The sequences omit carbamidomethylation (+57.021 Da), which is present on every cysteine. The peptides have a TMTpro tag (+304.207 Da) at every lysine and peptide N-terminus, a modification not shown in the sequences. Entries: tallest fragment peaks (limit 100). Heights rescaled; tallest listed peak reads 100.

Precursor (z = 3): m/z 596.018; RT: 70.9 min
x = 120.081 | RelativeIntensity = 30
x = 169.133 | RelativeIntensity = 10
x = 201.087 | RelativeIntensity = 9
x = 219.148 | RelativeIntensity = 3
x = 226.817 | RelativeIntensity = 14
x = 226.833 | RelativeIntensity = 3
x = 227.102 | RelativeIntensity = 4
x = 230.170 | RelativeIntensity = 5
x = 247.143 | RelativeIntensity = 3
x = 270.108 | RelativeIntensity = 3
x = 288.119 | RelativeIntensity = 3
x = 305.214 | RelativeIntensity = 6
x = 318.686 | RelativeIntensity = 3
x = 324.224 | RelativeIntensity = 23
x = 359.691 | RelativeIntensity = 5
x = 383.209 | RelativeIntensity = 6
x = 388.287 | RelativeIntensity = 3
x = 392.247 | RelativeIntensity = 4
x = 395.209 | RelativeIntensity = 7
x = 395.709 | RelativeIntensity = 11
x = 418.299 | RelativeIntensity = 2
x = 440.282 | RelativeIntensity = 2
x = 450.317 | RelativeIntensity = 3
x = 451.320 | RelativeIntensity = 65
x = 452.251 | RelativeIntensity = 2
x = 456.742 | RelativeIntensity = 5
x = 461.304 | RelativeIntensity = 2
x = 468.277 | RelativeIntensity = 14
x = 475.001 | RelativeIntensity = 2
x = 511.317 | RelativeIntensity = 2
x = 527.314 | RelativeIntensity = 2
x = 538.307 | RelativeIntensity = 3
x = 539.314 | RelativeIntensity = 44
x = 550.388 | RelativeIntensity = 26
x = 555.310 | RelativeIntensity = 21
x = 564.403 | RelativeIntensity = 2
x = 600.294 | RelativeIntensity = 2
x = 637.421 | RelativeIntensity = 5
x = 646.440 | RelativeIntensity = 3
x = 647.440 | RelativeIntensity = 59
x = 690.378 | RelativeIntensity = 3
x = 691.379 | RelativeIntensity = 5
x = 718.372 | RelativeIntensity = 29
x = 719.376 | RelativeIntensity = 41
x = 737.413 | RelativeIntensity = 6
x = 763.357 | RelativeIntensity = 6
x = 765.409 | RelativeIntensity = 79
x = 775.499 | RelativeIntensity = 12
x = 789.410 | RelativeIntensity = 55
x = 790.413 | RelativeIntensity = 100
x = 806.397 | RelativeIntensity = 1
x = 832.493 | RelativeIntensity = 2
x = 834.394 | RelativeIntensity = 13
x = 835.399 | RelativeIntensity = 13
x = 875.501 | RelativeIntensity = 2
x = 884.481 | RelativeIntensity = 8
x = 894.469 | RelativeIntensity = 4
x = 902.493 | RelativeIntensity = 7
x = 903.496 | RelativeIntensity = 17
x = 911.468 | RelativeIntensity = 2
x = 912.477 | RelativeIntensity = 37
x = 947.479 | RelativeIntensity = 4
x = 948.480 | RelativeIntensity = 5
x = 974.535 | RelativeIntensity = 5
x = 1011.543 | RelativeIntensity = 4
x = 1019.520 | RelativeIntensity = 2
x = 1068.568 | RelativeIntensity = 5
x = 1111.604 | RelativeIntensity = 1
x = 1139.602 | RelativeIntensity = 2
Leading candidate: YAPEFVGAPVK
Confidence: almost certain, 99%
Competing matches: none
Modified residues: only the fixed ones; Elemental formula: C73[13C]14H134N14[15N]4O21; Theoretical neutral mass: 1785.0322 Da; Protein: Uncharacterized protein (Bd1307, Q6MNF0); Protein positions: 165-175; Taxon: Bdellovibrio bacteriovorus; Precursor neutral mass: 1785.032 Da
Fragment annotation:
b4	765.41
y1	451.32
y3	647.44
b2	539.31
b5	912.48
immonium F	120.08
y2	550.39
y3²⁺	324.22
b1	468.28
y5	775.50
a5	884.48
tag ion	305.21
a4	737.41
b7	1068.57
b5-H2O	894.47
b6	1011.54
int PE	227.10
int FV	247.14
int FV-CO	219.15
a1	440.28
b8	1139.60
y7²⁺	511.32
a8	1111.60

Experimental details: Origin (species): Bdellovibrio bacteriovorus HD100. Conditions of this sample: strain: HD100 and K-12 MG1655; material: cell pellet; genotype: wild type; medium: Ca/HEPES buffer. Proteins were digested with trypsin. Mass spectrometer: Orbitrap Fusion Lumos.